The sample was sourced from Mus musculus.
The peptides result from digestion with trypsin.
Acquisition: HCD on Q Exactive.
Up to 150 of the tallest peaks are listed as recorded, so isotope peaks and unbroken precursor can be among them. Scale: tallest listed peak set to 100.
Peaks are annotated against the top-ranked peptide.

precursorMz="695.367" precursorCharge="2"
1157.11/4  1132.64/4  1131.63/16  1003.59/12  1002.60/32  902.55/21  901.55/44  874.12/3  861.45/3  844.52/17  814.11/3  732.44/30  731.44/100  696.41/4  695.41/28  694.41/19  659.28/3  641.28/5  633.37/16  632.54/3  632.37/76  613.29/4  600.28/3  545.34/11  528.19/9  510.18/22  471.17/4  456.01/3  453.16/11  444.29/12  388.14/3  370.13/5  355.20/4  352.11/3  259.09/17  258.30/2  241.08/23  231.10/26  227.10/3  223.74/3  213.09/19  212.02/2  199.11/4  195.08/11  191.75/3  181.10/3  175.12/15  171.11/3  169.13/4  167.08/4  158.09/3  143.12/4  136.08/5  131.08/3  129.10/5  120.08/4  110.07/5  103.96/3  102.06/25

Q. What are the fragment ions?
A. 102.06 = a1, 143.12 = int(GI-CO), 158.09 = y1-NH3, 171.11 = int(GI), 175.12 = y1, 231.10 = a2, 241.08 = b2-H2O, 259.09 = b2, 370.13 = b3-H2O, 388.14 = b3, 444.29 = y4, 471.17 = b4-H2O, 528.19 = b5-H2O, 545.34 = y5, 632.37 = y6, 633.37 = y6 iso1, 641.28 = b6-H2O, 659.28 = b6, 731.44 = y7, 732.44 = y7 iso1, 844.52 = y8, 901.55 = y9, 902.55 = y9 iso1, 1002.60 = y10, 1131.63 = y11, 1132.64 = y11 iso1

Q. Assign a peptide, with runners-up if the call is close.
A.
- EEETGIVSTGLVR: 0.99